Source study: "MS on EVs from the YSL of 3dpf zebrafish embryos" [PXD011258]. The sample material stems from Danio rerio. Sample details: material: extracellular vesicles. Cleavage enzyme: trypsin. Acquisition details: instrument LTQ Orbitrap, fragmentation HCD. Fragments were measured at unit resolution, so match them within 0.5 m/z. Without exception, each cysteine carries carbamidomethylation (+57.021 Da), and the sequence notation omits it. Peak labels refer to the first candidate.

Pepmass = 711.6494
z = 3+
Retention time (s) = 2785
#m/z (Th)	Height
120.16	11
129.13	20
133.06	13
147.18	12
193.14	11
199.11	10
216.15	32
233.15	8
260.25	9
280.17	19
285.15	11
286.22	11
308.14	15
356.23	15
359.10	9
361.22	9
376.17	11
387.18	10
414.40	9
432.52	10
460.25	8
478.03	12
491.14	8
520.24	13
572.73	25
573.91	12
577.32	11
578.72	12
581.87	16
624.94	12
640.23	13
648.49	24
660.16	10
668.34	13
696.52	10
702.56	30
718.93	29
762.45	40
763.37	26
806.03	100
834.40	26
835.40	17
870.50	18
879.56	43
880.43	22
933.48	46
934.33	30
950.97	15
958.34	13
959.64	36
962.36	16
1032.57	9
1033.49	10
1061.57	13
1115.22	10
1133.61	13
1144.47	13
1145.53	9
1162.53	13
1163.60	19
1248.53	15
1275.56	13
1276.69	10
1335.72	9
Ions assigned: 147.18 y1 +K | 577.32 y4 +CNR | 648.49 y5 +A | 763.37 y6 +D | 834.40 y7 +A | 933.48 y8 +V | 1032.57 y9 +V | 1133.61 y10 +T | 1248.53 y11 +D | 624.94 y11(2+) | 1335.72 y12 +S | 668.34 y12(2+) | 718.93 y13(2+) +T | 762.45 y14(2+) +S | 806.03 y15(2+) +S | 879.56 y16(2+) +F | 959.64 y17(2+) +C | 640.23 y17(3+) | 216.15 b2 +TN | 376.17 b3 +C | 129.13 y1-H2O | 286.22 y2-NH3 | 199.11 b2-NH3 | 359.10 b3-NH3 | 120.16 imm(F) | 835.40 y7 M+1 | 934.33 y8 M+1
Best match: TNCFSSTSDTVVADACNRK
Chance of being right: 99%
Calculated mass: 2131.9263 Da; Cleavages seen: 15 of 18; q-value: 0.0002; Observed mass: 2131.926 Da